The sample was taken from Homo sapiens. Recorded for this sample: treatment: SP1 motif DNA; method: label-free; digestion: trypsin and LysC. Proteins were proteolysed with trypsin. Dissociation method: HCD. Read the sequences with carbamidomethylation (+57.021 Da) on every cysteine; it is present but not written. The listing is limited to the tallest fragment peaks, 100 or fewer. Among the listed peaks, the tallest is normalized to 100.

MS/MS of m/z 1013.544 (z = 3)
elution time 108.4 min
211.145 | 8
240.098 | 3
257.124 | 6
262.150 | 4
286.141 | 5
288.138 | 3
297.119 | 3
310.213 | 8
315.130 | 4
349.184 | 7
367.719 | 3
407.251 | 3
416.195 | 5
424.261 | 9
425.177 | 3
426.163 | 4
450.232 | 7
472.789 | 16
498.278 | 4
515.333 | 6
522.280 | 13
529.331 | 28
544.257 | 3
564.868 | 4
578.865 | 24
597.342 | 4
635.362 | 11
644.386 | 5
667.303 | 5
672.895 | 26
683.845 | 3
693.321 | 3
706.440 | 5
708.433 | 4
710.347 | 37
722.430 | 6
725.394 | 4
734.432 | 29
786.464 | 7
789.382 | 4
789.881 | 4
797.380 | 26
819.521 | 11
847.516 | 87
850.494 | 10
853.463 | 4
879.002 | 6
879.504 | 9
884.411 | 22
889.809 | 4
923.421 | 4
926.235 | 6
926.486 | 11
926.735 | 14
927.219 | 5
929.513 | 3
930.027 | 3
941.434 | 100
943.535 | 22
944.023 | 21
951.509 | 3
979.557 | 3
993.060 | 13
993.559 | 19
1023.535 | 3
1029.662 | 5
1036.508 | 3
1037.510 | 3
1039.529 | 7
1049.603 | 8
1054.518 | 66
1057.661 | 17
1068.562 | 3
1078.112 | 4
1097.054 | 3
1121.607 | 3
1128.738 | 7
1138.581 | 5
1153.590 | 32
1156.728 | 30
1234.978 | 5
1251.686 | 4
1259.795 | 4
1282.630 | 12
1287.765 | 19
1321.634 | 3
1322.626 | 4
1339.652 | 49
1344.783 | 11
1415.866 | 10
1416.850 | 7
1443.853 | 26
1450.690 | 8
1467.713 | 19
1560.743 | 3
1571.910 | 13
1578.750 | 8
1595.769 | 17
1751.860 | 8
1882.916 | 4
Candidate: RLHDLVLPLVMGVQQGEVLGSSPYTSSR, 99%
Mods: none
Molecular formula: C133H220N38O41S
Organism: Homo sapiens
Observed mass: 3037.610 Da
Interpreted peaks:
941.434  y9
847.516  b7
1054.518  y10
1339.652  y13
710.347  y6
1153.590  y11
1156.728  b10
734.432  b6
529.331  b9^2
1443.853  b13
672.895  b12^2
797.380  y7
578.865  b10^2
884.411  y8
1467.713  y14
993.559  b18^2 isotope
1287.765  b11
1595.769  y15
1057.661  b9
472.789  b8^2
522.280  b4
993.060  b18^2
1571.910  b14
1282.630  y12
1344.783  b12
819.521  a7
635.362  b5
1415.866  a13
850.494  b15^2
424.261  b7^2
879.504  b16^2 isotope
1751.860  y17
310.213  internal VLP
211.145  internal LP
1049.603  b19^2
1450.690  y14-NH3
1578.750  y15-NH3
786.464  b14^2
349.184  y3
450.232  y4
722.430  b13^2
879.002  b16^2
257.124  internal QQ
644.386  b11^2
706.440  a6
286.141  internal GEV
416.195  internal MGVQ
1029.662  a9
1882.916  y18
498.278  internal PLVMG
789.881  y15-NH3^2
923.421  y9-H2O
262.150  y2
315.130  internal QGE
597.342  internal PLVMGV
1078.112  b20^2
789.382  y15-H2O^2
1322.626  y13-NH3
367.719  b6^2
288.138  internal VMG
297.119  internal QGE-H2O
1037.510  y10-H2O isotope
693.321  y6-NH3
407.251  b3
1321.634  y13-H2O
1036.508  y10-H2O